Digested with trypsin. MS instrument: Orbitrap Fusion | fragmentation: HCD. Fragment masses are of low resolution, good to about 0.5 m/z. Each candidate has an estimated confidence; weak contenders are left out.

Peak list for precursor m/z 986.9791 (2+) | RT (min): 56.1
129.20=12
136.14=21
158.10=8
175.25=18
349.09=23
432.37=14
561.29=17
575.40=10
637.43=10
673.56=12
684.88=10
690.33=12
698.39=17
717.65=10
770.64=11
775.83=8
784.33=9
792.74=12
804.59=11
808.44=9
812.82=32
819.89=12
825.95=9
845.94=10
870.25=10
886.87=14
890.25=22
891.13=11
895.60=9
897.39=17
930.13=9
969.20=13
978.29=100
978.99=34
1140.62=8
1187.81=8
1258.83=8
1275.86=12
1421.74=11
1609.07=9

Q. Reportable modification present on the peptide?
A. No modification to report.

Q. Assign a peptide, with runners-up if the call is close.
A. NAYWYGSQLSIEETRR
Estimated probability: 99%

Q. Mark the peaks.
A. 175.25 (y1 +R), 432.37 (y3 +TR), 561.29 (y4 +E), 690.33 (y5 +E), 890.25 (y7 +SI), 1275.86 (y11), 812.82 (y13++ +WY), 930.13 (y15++ +AY), 349.09 (b3 +NAY), 698.39 (b5 +WY), 1258.83 (y11-NH3), 1421.74 (y12-NH3), 978.29 (prec-H2O++), 136.14 (immonium Y), 891.13 (y7 13C)

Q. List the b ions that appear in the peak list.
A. b3 and b5.

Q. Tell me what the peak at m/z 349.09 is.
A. Peak at m/z 349.09, assigned b3: the first 3 residues (NAY), charge 1+.

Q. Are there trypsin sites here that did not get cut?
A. The peptide has 1, after R15.